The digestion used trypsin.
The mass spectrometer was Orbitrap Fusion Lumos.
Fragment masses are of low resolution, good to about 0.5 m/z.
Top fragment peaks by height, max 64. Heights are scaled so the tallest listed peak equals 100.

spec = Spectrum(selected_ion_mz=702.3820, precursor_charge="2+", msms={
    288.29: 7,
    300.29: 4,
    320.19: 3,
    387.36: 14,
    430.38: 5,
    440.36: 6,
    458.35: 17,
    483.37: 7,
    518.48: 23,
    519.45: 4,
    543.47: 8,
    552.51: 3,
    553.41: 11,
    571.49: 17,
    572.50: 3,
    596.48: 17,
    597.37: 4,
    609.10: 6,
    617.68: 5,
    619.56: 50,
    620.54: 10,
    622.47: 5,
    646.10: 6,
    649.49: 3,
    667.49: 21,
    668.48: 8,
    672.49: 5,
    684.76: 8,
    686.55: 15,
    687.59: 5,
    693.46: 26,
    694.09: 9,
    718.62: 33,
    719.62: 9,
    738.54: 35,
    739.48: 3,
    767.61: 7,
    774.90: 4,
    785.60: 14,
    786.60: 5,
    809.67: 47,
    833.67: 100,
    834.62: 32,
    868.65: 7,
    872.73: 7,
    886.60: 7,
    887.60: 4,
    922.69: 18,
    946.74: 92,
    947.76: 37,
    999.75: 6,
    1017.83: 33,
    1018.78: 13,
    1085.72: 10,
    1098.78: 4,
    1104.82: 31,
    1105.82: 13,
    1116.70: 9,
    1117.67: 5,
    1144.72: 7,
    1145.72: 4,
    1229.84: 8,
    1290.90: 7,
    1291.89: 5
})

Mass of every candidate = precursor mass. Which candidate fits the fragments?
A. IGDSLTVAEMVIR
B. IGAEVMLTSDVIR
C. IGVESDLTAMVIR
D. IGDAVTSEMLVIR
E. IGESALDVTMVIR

E fits best. In terms of matched b and y ions, the counts are 12 for A, 8 for B, 10 for C, 8 for D and 21 for E.

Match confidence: 0.99
Interpreted peaks: y2 288.29; b3 300.29; b4 or y3 387.36; a5 430.38; b5-18 440.36; b5 458.35; y4 518.48; y4 iso1 519.45; a6 543.47; b6 571.49; b6 iso1 572.50; y11^2+ 617.68; y5 619.56; y5 iso1 620.54; y12^2+ 646.10; b7 686.55; b7 iso1 687.59; prec-18^2+ 693.46; y6 718.62; y6 iso1 719.62; b8-18 767.61; b8 785.60; b8 iso1 786.60; y7 833.67; y7 iso1 834.62; b9-18 868.65; b9 886.60; b9 iso1 887.60; y8 946.74; y8 iso1 947.76; y9 1017.83; y9 iso1 1018.78; b11-18 1098.78; y10 1104.82; y10 iso1 1105.82; b11 1116.70; b11 iso1 1117.67; b12 1229.84; y12 1290.90; y12 iso1 1291.89